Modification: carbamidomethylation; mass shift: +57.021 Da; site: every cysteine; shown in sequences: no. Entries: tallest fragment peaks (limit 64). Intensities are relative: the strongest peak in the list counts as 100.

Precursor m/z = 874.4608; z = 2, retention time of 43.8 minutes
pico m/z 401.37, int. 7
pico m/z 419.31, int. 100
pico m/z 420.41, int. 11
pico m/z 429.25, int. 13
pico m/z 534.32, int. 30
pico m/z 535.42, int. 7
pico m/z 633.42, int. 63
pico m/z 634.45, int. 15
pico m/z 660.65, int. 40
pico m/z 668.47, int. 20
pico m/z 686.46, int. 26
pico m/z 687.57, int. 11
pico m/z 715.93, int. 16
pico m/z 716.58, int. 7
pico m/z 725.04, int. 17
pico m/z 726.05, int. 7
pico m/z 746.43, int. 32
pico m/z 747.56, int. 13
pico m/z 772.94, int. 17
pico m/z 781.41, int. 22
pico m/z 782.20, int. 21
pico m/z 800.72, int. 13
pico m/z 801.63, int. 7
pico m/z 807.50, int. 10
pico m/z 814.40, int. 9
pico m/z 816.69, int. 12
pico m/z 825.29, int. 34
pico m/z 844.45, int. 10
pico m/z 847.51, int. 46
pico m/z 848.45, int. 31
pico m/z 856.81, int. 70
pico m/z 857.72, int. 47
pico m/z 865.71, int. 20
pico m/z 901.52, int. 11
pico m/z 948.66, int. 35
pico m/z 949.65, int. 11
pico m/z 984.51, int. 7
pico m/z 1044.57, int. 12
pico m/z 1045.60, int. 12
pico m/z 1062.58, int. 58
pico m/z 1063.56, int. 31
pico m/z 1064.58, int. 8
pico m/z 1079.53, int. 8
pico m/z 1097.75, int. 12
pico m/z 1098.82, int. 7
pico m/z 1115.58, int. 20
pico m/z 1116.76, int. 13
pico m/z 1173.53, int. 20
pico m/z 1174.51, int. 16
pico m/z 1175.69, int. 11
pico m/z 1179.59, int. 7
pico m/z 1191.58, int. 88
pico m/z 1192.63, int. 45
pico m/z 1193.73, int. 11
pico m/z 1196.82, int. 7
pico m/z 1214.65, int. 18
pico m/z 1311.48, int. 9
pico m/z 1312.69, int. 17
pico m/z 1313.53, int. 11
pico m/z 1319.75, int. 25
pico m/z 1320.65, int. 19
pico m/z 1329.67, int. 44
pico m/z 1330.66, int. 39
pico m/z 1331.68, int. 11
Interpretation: VSIEKENTTIVDGSGAK - 99%
PTMs: none
Chemical formula: C73H126N20O29
Calculated monoisotopic mass: 1746.9000 Da
Bonds covered: 12 of 16
Precursor neutral mass: 1746.907 Da
Peak assignments:
419.31: y(5)
1191.58: y(12)
633.42: y(7)
1062.58: y(11)
847.51: y(9)
1192.63: y(12) isotope
1329.67: b(12)
660.65: y(13)++
1330.66: b(12) isotope
948.66: y(10)
825.29: y(16)++
746.43: y(8)
1063.56: y(11) isotope
848.45: y(9) isotope
534.32: y(6)
686.46: b(6)
1319.75: y(13)
781.41: y(15)++
668.47: b(6)-H2O
1115.58: b(10)
865.71: prec-H2O++
1320.65: y(13) isotope
1214.65: b(11)
725.04: y(14)++
1312.69: b(12)-NH3
634.45: y(7) isotope
1116.76: b(10) isotope
429.25: b(4)
747.56: y(8) isotope
1044.57: y(11)-H2O
420.41: y(5) isotope
687.57: b(6) isotope
1313.53: b(12)-NH3 isotope
949.65: y(10) isotope
901.52: b(8)
535.42: y(6) isotope
984.51: b(9)-H2O
1196.82: b(11)-H2O

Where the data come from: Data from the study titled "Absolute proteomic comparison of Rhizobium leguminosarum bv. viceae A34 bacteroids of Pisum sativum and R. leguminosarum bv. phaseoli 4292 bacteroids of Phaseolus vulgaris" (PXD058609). Conditions of this sample: material: root nodule bacteroids. For digestion, trypsin was used. MS2 spectra: CID, acquired on LTQ Orbitrap. The fragment scans are low resolution (about ±0.5 m/z).